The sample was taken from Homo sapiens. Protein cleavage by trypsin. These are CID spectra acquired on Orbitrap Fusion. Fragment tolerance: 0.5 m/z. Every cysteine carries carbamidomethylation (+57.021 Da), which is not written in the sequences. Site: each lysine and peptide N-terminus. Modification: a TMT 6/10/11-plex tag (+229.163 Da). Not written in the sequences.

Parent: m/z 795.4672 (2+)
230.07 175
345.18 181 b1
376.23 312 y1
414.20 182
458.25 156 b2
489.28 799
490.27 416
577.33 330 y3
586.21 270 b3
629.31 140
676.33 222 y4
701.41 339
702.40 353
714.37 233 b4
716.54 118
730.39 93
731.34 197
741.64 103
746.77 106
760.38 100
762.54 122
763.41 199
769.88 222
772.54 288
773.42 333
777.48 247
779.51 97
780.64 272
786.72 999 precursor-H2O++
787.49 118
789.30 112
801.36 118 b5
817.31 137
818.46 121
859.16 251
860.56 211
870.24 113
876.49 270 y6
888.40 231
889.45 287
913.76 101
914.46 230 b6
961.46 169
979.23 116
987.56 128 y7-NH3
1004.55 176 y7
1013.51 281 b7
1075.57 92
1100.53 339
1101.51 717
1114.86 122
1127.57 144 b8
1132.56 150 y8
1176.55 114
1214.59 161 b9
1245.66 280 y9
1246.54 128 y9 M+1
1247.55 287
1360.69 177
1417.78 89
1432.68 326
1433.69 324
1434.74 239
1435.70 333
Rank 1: DLQQSLVNSK (very high)
PTMs: only the fixed ones
Intensity explained: 32%
Backbone bonds with an ion: 9 of 9
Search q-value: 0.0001
Source protein: A-kinase anchor protein 9 (AKAP9, Q99996)
Measured neutral mass: 1588.920 Da
Residues the ladder does not order: none